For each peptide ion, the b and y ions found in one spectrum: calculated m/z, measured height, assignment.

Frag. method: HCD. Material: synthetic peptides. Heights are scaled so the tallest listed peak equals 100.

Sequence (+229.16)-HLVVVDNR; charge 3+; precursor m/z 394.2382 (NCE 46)
175.119 23 y1
184.118 8 b1++
289.162 47 y2
367.229 100 b1
404.189 4 y3
480.313 22 b2
503.257 5 y4
579.382 3 b3
602.326 4 y5

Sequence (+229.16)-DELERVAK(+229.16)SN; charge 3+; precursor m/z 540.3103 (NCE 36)
133.061 10 y1
345.197 53 b1
436.737 66 b5++
452.282 47 y6++
474.240 85 b2
573.346 55 y8++
577.351 43 y3
587.324 100 b3
637.867 75 y9++
648.388 77 y4
716.366 71 b4
747.456 69 y5
1042.573 16 b7

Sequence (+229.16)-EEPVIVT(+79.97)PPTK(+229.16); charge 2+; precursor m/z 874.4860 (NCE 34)
359.213 38 b1
376.276 17 y1
477.323 4 y2
488.255 41 b2
574.376 15 y3
585.308 6 b3
671.429 100 y4
684.377 24 b4
797.461 20 b5
896.529 9 b6

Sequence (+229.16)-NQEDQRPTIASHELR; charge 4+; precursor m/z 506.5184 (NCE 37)
175.119 24 y1
277.656 62 y4++
288.203 51 y2
321.172 22 y5++
341.858 2 y9+++
344.213 15 b1
356.690 10 y6++
413.233 2 y7++
417.246 71 y3
436.577 37 y11+++
463.756 2 y8++
472.272 19 b2
474.920 1 y12+++
500.754 21 b6++
512.283 5 y9++
536.276 1 b12+++
549.281 2 b7++
554.305 45 y4
579.290 2 b13+++
590.333 2 y10++
599.804 70 b8++
601.314 14 b3
641.337 54 y5
654.363 11 y11++
656.346 38 b9++
691.865 33 b10++
711.876 6 y12++
712.374 43 y6
716.341 100 b4
735.381 40 b11++
776.397 4 y13++
825.458 5 y7
840.427 3 y14++
844.400 3 b5
926.505 3 y8
1023.558 3 y9

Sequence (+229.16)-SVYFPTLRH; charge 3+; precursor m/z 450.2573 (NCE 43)
156.077 22 y1
312.178 6 y2
317.202 68 b1
416.271 100 b2
425.262 9 y3
526.310 21 y4
579.334 50 b3
623.362 27 y5
726.402 3 b4

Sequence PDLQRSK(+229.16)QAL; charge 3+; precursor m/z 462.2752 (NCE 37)
132.102 4 y1
203.139 2 y2
213.087 16 b2
326.171 2 b3
466.298 6 y6++
527.814 3 b7++
530.327 22 y7++
586.869 53 y8++
591.843 5 b8++
627.362 2 b9++
644.383 100 y9++
688.456 2 y4
775.488 4 y5

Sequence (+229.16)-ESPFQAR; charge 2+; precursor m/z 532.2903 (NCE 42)
175.119 100 y1
246.156 7 y2
359.213 40 b1
446.245 71 b2
618.336 17 y5
690.366 44 b4
705.368 33 y6
818.425 18 b5

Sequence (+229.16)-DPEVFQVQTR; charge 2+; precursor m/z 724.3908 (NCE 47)
175.119 44 y1
276.167 10 y2
345.197 100 b1
404.225 7 y3
442.250 7 b2
503.294 5 y4
571.292 47 b3
631.352 3 y5
670.361 32 b4
778.421 4 y6
817.429 10 b5
877.489 6 y7
945.488 5 b6
1006.532 2 y8
1103.584 20 y9

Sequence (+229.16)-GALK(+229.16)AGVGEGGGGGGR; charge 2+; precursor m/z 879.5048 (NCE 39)
175.119 54 y1
232.140 10 y2
287.192 47 b1
289.162 4 y3
346.183 7 y4
358.229 95 b2
403.205 10 y5
460.226 13 y6
471.313 54 b3
517.248 100 y7
556.863 9 b8++
621.385 8 b9++
644.352 6 y13++
646.290 9 y8
649.895 5 b10++
703.312 20 y9
706.917 8 b12++
792.449 6 b15++
802.380 7 y10
828.571 35 b4
859.402 33 y11
930.439 38 y12
956.629 22 b6
1055.698 7 b7
1112.719 5 b8
1241.762 10 b9
1287.697 13 y13
1400.781 9 y14